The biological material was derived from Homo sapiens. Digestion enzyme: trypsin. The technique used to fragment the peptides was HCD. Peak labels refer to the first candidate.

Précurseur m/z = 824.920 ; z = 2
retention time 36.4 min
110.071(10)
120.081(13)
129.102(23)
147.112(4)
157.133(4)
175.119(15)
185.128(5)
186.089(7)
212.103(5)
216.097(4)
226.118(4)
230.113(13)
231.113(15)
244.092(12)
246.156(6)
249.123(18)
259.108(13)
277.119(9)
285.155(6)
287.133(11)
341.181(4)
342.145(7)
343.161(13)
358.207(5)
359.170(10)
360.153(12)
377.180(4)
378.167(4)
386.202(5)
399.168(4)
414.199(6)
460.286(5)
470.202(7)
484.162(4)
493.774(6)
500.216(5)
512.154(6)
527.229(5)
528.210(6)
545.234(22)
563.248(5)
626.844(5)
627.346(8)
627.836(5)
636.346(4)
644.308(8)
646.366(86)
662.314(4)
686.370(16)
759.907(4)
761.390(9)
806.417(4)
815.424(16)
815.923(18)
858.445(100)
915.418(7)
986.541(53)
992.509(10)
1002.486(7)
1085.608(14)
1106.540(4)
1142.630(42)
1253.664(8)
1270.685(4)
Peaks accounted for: y7 = 858.445, y5 = 646.366, y8 = 986.541, y10 = 1142.630, b5-H2O = 545.234, a2 = 249.123, p-H2O²⁺ M+1 = 815.923, y12²⁺ = 686.370, p-H2O²⁺ = 815.424, y1 = 175.119, y9 = 1085.608, internal TQ = 230.113, b2-H2O = 259.108, imm. F = 120.081, b3-H2O = 360.153, internal TQG = 287.133, internal FTQ-H2O = 359.170, b2 = 277.119, y6 = 761.390, b6-H2O = 644.308, y11-H2O²⁺ M+1 = 627.346, y11-NH3 = 1253.664, b9 = 1002.486, y8²⁺ = 493.774, internal QGV = 285.155, y2 = 246.156, internal IA = 185.128, internal PDWT = 500.216, y11-H2O²⁺ = 626.844, internal TQ-H2O = 212.103, b5 = 563.248, y4 = 460.286, internal TQGV = 386.202, internal PDW = 399.168, b6 = 662.314, y11 = 1270.685, y13²⁺ = 759.907, internal IA-CO = 157.133, b3 = 378.167, internal FTQ = 377.180, internal KPD = 341.181
Candidates:
  EFTQGVKPDWTIAR isolated at M+1 (0.90)
Calculated monoisotopic mass: 1646.8417 Da
Backbone bonds with an ion: 12 of 13
Protein: m-AAA protease-interacting protein 1, mitochondrial (MAIP1, Q8WWC4)
Protein positions: 270-283
Order not fixed by the main ion series: T11-I12